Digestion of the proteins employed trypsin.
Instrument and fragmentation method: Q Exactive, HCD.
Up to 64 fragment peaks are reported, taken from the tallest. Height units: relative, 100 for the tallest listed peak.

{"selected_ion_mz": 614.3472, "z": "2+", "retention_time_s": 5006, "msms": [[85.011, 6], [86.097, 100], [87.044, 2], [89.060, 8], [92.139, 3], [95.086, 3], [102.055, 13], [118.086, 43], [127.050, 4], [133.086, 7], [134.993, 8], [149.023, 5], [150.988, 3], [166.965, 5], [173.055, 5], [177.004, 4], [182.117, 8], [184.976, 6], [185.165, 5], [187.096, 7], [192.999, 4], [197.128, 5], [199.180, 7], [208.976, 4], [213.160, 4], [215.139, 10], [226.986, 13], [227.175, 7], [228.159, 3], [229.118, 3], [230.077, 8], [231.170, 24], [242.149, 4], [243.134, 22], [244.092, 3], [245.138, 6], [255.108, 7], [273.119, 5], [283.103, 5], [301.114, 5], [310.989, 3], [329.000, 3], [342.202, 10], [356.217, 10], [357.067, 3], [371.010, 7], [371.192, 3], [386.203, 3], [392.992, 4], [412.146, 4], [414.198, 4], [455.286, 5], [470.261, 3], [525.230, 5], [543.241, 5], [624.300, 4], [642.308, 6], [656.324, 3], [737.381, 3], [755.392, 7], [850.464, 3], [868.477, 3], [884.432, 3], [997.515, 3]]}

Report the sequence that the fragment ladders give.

The precursor sits at m/z 614.3472 with charge 2+, so the neutral mass is 1226.680 Da.

b ions read from the N-terminal end; the starting point is a proton (1.007):
b2 173.055: +172.048 = a gap (could be D + G, in either order)
b3 230.077: +57.022 = G
b4 301.114: +71.037 = A
b5 414.198: +113.084 = L/I
b6 543.241: +129.043 = E
b7 642.308: +99.067 = V
b8 755.392: +113.084 = L/I
b9 868.477: +113.085 = L/I
b10 997.515: +129.038 = E
The gap from the last b ion to the whole peptide (MH+, less water) is 212.16, which corresponds to a gap (could be L/I + V, in either order)

These singly charged ions give only part of the sequence: [172.048 Da]GALEVLLE[212.16 Da]. Read L as L or I.

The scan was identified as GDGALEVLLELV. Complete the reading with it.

172.048 Da is GD, whose residues add up to 172.048.
212.16 Da is LV, whose residues add up to 212.152.
Whole peptide: calculated 1226.676 Da, measured 1226.680.

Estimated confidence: confident
Peak labels: y1 at 118.086, y2 at 231.170, b2 at 173.055, b3 at 230.077, b4 at 301.114, b5 at 414.198, b6 at 543.241, b7 at 642.308, b8 at 755.392, b9 at 868.477, b10 at 997.515, y2-18 at 213.160, y3-18 at 342.202, y4-18 at 455.286, b4-18 at 283.103, b6-18 at 525.230, b7-18 at 624.300, b8-18 at 737.381, b9-18 at 850.464, a4 at 273.119, a5 at 386.203, internal-LL-28 at 199.180, internal-LE-28 at 215.139, internal-LL at 227.175, internal-EV at 229.118, internal-GAL at 242.149, internal-LE at 243.134, internal-DGA at 244.092, internal-LLE at 356.217, internal-GALE at 371.192, imm. L/I at 86.097, imm. E at 102.055